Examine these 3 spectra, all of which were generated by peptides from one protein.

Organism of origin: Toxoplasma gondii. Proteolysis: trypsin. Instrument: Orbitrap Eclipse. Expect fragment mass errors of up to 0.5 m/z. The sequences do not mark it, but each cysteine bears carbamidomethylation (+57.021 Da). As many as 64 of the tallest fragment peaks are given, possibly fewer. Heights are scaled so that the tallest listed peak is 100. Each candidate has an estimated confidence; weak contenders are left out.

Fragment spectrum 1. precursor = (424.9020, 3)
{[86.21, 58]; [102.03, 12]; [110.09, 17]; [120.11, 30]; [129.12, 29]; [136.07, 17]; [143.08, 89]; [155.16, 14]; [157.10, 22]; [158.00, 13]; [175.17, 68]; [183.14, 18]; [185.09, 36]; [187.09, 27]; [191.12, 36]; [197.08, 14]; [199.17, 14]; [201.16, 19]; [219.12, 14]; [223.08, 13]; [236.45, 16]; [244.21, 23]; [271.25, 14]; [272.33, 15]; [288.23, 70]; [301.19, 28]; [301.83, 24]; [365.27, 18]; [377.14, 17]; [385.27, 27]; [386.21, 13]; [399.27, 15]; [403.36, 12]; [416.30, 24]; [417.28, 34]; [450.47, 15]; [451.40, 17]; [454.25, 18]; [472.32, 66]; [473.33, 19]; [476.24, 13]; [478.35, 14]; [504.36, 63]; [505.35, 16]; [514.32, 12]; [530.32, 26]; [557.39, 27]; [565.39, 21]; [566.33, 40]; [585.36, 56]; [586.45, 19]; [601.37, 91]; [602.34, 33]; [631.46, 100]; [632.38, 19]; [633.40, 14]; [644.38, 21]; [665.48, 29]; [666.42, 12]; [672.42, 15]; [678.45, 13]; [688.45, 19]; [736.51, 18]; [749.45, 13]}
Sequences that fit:
* RLDSLSPSELR: 0.99
Fragment assignments: {"175.17": "y1+ +R", "288.23": "y2+ +L", "417.28": "y3+ +E", "504.36": "y4+ +S", "601.37": "y5+ +P", "301.19": "y5++", "688.45": "y6+ +S", "472.32": "b4+", "585.36": "b5+ +L", "672.42": "b6+ +S", "157.10": "y1-H2O+", "271.25": "y2-NH3+", "399.27": "y3-H2O+", "454.25": "b4-H2O+", "129.12": "a1+", "385.27": "b3+ or b7++", "86.21": "immonium L/I", "473.33": "b4+ isotope", "505.35": "y4+ isotope", "586.45": "b5+ isotope", "602.34": "y5+ isotope"}

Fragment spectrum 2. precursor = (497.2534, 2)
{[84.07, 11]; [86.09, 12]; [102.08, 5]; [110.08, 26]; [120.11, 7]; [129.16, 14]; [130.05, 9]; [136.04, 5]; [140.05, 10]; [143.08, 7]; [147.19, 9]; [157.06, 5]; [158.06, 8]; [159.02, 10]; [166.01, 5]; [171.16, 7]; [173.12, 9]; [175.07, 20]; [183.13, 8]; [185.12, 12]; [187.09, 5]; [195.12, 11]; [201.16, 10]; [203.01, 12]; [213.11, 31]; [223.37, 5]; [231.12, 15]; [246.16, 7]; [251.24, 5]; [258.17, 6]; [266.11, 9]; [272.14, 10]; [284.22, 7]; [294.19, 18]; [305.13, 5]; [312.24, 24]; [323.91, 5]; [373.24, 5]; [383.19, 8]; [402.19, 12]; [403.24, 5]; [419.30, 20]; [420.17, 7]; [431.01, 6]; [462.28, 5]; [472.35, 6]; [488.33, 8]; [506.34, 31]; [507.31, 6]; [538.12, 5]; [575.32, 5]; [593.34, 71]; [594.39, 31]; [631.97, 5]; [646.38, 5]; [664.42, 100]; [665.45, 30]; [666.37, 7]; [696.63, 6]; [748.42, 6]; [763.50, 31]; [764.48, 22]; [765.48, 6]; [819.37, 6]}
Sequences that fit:
* ETVASSPFR: 0.99
Fragment assignments: {"175.07": "y1+ +R", "419.30": "y3+ +PF", "506.34": "y4+ +S", "593.34": "y5+ +S", "664.42": "y6+ +A", "763.50": "y7+ +V", "231.12": "b2+ +ET", "819.37": "b8+", "158.06": "y1-NH3+", "305.13": "y2-NH3+", "402.19": "y3-NH3+", "646.38": "y6-H2O+", "213.11": "b2-H2O+", "312.24": "b3-H2O+", "383.19": "b4-H2O+", "102.08": "a1+", "120.11": "immonium F", "420.17": "y3+ isotope", "507.31": "y4+ isotope", "594.39": "y5+ isotope", "665.45": "y6+ isotope"}

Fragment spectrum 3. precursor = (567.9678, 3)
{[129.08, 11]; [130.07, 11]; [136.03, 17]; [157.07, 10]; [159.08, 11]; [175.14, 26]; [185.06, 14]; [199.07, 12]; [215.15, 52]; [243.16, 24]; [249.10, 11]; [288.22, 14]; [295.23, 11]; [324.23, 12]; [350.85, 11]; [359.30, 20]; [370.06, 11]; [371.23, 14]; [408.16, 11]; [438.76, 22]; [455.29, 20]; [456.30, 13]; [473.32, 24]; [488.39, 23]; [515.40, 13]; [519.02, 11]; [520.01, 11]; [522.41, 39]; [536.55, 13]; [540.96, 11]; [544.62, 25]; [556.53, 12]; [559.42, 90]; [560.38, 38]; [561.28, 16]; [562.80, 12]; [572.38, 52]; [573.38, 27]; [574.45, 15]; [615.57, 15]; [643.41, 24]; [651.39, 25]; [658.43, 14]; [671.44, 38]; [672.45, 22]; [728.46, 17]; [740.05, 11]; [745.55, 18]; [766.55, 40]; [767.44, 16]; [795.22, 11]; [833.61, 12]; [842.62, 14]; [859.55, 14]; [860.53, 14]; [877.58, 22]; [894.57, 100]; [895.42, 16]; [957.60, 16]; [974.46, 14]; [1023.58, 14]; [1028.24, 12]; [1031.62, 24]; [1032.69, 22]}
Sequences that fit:
* RGGTTVVGGGDSVAAIER: 0.99
Fragment assignments: {"175.14": "y1+ +R", "488.39": "y4+ +AIE", "559.42": "y5+ +A", "658.43": "y6+ +V", "745.55": "y7+ +S", "860.53": "y8+ +D", "1031.62": "y11+ +GGG", "615.57": "y13++ +VV", "473.32": "b5+", "671.44": "b7+ +VV", "728.46": "b8+ +G", "842.62": "b10+ +GG", "957.60": "b11+ +D", "643.41": "b15++", "455.29": "b5-H2O+", "243.16": "a3+", "572.38": "b6+ or b13++", "560.38": "y5+ isotope", "672.45": "b7+ isotope"}

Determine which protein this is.
Phosphoglycerate kinase (PGKII, S8FB50).

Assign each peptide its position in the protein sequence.
ETVASSPFR (138-146), RLDSLSPSELR (182-192), RGGTTVVGGGDSVAAIER (537-554).

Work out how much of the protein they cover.
38 of its 593 residues (6%).